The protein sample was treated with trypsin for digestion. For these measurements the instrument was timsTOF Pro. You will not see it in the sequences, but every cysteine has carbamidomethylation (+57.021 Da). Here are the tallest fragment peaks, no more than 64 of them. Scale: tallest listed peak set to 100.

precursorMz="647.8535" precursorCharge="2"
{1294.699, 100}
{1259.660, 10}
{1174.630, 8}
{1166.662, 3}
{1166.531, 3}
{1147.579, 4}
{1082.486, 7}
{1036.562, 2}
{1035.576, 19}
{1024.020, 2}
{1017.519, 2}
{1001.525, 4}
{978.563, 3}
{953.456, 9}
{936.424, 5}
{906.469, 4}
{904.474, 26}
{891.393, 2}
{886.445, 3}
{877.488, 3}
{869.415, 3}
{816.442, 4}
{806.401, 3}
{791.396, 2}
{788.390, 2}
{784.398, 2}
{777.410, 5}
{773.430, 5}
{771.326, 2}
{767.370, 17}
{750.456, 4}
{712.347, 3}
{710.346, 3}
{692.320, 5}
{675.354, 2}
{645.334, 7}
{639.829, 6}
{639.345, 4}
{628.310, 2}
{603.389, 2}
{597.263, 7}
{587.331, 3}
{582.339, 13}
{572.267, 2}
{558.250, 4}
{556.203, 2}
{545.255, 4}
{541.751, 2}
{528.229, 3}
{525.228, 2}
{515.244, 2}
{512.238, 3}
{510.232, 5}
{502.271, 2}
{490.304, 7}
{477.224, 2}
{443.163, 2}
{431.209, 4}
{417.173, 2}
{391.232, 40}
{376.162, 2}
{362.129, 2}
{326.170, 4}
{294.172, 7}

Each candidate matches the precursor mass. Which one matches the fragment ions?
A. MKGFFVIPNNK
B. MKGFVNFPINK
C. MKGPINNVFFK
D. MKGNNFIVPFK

It's D: MKGNNFIVPFK. How many b and y ions match? 2 for A, 2 for B, 3 for C and 11 for D.

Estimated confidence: confident, 99%
Ions assigned:
* 376.162 = NNF internal
* 391.232 = y3
* 431.209 = b4
* 490.304 = y4
* 528.229 = b5-NH3
* 545.255 = b5
* 582.339 = y10++
* 603.389 = y5
* 639.345 = parent-NH3++
* 692.320 = b6
* 750.456 = y6
* 904.474 = b8
* 1001.525 = b9
* 1035.576 = y9
* 1294.699 = parent
Probably co-isolated: ITEWGLSYDGR [z=2] - y4 510.232, y5 597.263, y6 710.346, y7 767.370, y8 953.456